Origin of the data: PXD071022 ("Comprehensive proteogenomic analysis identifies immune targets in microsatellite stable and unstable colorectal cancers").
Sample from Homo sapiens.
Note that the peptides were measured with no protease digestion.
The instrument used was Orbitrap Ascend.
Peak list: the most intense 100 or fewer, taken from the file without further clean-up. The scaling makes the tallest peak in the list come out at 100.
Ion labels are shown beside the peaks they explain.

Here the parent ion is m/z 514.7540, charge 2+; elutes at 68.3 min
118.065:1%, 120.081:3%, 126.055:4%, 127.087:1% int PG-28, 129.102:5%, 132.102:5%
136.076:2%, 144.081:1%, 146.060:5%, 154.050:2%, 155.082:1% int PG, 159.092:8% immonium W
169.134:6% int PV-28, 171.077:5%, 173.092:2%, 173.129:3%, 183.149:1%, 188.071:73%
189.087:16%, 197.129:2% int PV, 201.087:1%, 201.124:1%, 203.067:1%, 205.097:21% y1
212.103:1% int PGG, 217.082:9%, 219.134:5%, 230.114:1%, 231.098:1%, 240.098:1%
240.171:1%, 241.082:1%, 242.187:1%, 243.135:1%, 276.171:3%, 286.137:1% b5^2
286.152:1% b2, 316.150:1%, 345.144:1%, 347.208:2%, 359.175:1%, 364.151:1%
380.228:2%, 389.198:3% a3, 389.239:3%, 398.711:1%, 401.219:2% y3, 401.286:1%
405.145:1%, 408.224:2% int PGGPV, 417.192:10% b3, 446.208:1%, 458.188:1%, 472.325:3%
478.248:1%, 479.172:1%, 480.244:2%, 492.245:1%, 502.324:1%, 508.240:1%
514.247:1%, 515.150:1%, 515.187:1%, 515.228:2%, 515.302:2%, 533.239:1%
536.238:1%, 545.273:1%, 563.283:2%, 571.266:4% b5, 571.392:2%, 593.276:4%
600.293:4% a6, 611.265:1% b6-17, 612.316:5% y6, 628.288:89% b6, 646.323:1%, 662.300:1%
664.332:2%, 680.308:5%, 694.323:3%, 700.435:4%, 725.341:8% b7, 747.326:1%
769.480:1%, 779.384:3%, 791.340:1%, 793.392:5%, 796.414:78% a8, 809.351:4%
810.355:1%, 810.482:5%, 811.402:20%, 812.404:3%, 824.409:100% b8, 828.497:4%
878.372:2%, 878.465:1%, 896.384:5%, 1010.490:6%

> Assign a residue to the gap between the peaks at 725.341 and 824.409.
Gap: 99.068 | Match: valine (V) | Residue mass: 99.068

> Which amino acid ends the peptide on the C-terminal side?
W (tryptophan).

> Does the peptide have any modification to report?
No modification to report.

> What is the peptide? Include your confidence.
REMPGGPVW [firm]
Probably co-isolated: SEFKAMDSI (2+, m/z 514.24): 132.102 (y1), 217.082 (b2), 219.134 (y2), 364.151 (b3), 492.245 (b4), 536.238 (y5), 563.283 (b5), 664.332 (y6), 694.323 (b6), 809.351 (b7), 811.402 (y7), 896.384 (b8)